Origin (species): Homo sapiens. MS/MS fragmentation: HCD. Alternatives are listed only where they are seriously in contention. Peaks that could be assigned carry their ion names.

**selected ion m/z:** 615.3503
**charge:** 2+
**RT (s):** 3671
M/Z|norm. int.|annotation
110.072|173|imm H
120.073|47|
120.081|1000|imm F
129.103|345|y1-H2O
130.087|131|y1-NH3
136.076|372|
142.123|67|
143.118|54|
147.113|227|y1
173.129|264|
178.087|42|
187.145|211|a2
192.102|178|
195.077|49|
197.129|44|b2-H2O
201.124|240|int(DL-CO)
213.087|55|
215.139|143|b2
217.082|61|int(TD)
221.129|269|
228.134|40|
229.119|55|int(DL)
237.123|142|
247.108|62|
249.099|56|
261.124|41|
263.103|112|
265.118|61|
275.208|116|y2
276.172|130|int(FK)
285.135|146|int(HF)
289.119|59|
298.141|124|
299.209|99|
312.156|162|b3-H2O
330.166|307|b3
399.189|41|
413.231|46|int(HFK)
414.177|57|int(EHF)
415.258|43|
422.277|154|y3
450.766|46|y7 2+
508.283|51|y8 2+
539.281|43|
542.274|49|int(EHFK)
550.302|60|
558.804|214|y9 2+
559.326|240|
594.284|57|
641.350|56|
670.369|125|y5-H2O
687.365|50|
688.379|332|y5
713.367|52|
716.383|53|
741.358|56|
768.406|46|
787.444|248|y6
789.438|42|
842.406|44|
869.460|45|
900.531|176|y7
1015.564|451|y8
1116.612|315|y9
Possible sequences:
1. LTDLVEHFKK, 99%
Mods: none
Formula: C57H92N14O16
Monoisotopic mass: 1228.6816 Da
Mass error: +3.6 ppm
Explained intensity: 65%
Protein match: Tyrosine-protein phosphatase non-receptor type 6 (PTPN6, P29350)
Location: 187-196
Protein's organism: Homo sapiens
Order not shown by the fragments: E6-H7